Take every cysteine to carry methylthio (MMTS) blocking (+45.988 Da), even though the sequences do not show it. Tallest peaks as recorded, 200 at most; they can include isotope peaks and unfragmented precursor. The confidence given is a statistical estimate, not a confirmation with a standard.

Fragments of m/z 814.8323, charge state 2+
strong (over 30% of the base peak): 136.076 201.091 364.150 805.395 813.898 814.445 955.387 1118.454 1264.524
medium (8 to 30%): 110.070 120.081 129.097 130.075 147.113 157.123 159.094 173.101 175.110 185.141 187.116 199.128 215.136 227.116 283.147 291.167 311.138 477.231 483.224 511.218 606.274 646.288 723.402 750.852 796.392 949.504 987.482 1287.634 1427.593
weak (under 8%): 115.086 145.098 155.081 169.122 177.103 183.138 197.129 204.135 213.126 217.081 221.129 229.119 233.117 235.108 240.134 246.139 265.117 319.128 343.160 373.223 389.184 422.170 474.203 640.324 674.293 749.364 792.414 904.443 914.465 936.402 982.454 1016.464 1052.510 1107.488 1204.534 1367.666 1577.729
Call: AEYFYCTVEN(+0.98)ASGK (0.95)
Mods: deamidation on N10
Chemical formula: C71H101N15O25S2
Calculated mass: 1627.6534 Da
Mass error: -2.1 ppm
Intensity explained: 37%
Bond coverage: 8 of 13
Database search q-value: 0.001
Annotated peaks: imm F 120.081; imm Y 136.076; y1 147.113; y2 204.135; y3 291.167; b3 364.150; internal-YFY 474.203; y5 477.231; a4 483.224; b4 511.218; y6 606.274; a5 646.288; b5 674.293; y9 955.387; y10 1118.454

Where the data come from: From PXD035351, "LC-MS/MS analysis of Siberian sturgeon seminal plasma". Organism of origin: Acipenser baerii. Experimental condition: material: seminal plasma; treatment: LH-RH injection. Digestion enzyme: trypsin. Measured on Orbitrap Exploris 480.